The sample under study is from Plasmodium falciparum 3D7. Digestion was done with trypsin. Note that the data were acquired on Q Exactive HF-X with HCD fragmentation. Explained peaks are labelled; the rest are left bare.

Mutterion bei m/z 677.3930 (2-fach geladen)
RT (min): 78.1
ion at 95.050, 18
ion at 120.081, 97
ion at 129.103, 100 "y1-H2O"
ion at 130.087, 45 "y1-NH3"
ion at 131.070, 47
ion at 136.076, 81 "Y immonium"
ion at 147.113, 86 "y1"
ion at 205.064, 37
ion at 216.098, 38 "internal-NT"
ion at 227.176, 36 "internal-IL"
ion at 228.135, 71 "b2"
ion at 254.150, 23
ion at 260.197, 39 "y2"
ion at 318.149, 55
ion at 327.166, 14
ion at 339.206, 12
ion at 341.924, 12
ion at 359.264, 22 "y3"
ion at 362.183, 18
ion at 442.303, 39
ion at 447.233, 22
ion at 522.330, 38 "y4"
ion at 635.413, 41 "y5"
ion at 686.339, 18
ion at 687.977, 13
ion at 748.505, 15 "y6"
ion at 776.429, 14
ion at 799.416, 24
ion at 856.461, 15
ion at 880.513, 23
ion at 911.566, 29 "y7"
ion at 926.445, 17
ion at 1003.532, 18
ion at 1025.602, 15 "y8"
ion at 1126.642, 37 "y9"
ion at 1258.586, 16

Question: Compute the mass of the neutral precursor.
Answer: By the relation M = (m/z − 1.00728) × 2, M is 1352.771 Da.

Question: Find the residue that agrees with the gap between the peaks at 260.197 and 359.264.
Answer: The interval measures 99.067 and matches valine (V), residue mass 99.068.

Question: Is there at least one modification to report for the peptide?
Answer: No modifications to list.

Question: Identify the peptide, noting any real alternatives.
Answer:
* INTNYILYVLK (99%)

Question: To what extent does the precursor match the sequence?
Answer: The error is +0.8 ppm, given a calculated m/z of 677.3925.